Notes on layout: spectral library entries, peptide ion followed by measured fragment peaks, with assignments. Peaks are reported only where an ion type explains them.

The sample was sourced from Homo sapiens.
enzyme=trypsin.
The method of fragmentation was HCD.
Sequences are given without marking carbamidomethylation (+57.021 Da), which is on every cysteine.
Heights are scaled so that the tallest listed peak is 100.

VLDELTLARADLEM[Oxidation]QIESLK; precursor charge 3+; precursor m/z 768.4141
BEGIN PEAKS
101.07 , 5 = imm(Q)
129.10 , 9 = y1-H2O+
130.09 , 8 = y1-NH3+
147.11 , 15 = y1+
185.17 , 100 = a2+
201.12 , 6 = int SL
213.16 , 35 = b2+
215.14 , 6 = int LT
217.08 , 5 = int ES
229.12 , 10 = int LD
243.13 , 5 = int EL
245.08 , 16 = int DE
260.20 , 10 = y2+
328.19 , 21 = b3+
347.23 , 22 = y3+
358.16 , 19 = int LDE
429.24 , 4 = a4+
457.23 , 10 = b4+
471.25 , 4 = int LDEL
476.27 , 12 = y4+
589.36 , 8 = y5+
728.39 , 6 = y13-CH4SO++
760.39 , 15 = y13++
784.94 , 10 = y14-CH4SO++
800.45 , 5 = y7-CH4SO+
816.94 , 14 = y14++
835.46 , 27 = y15-CH4SO++
864.45 , 5 = y7+
867.46 , 46 = y15++
892.00 , 17 = y16-CH4SO++
915.00 , 4 = y16-H2O++
924.00 , 26 = y16++
956.52 , 12 = y17-CH4SO++
988.52 , 16 = y17++
1014.04 , 64 = y18-CH4SO++
1037.03 , 6 = y18-H2O++
1042.58 , 4 = y9-CH4SO+
1046.04 , 91 = y18++
1070.58 , 12 = y19-CH4SO++
1102.58 , 21 = y19++
1106.58 , 5 = y9+
1292.63 , 4 = y11+
END PEAKS
Assignment confidence: 99%

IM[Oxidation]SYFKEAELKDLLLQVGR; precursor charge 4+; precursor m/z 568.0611
BEGIN PEAKS
101.07 , 8 = imm(Q)
120.08 , 12 = imm(F)
136.08 , 8 = imm(Y)
175.12 , 14 = y1+
197.13 , 4 = b2-CH4SO+
223.11 , 11 = int SY-CO
232.14 , 27 = y2+
251.10 , 8 = int SY
261.13 , 20 = b2+
286.68 , 8 = y5++
331.21 , 65 = y3+
348.16 , 4 = b3+
441.26 , 12 = y4-H2O+
442.24 , 23 = y4-NH3+
459.27 , 100 = y4+
470.30 , 13 = int LKDL
521.32 , 11 = y9++
528.94 , 4 = b13+++
563.80 , 7 = precursor-NH3++++
572.35 , 81 = y5+
577.86 , 4 = y10++
670.38 , 31 = y17+++
677.90 , 13 = y12++
685.43 , 27 = y6+
719.39 , 37 = y18+++
727.35 , 8 = b12-H2O++
736.36 , 25 = b12++
742.42 , 19 = y13++
792.91 , 21 = b13++
798.52 , 9 = y7+
806.47 , 8 = y14++
849.44 , 11 = b14++
880.01 , 12 = y15++
913.54 , 22 = y8+
1115.51 , 7 = b9+
1228.59 , 8 = b10+
END PEAKS
Assignment confidence: 99%

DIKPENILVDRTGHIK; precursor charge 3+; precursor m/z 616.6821
BEGIN PEAKS
110.07 , 4 = imm(H)
129.10 , 100 = y1-H2O+
130.09 , 6 = y1-NH3+
147.11 , 13 = y1+
201.12 , 24 = a2+
227.10 , 3 = int PE
229.12 , 3 = b2+
242.19 , 5 = y2-H2O+
260.20 , 6 = y2+
341.14 , 4 = int PEN
454.23 , 3 = int PENI
497.95 , 5 = y13+++
540.65 , 25 = y14+++
540.98 , 30 = y14+++ isotope
578.34 , 6 = y15+++
578.67 , 8 = y15+++ isotope
610.68 , 4 = precursor-H2O+++
611.01 , 10 = precursor-NH3+++
711.42 , 3 = y6+
737.42 , 8 = y13-H2O++
737.91 , 10 = y13-H2O++ isotope
746.42 , 98 = y13++
794.93 , 8 = b14++
801.96 , 3 = y14-NH3++
810.47 , 17 = y14++
826.45 , 4 = y7+
925.52 , 5 = y8+
1038.61 , 4 = y9+
END PEAKS
Assignment confidence: 99%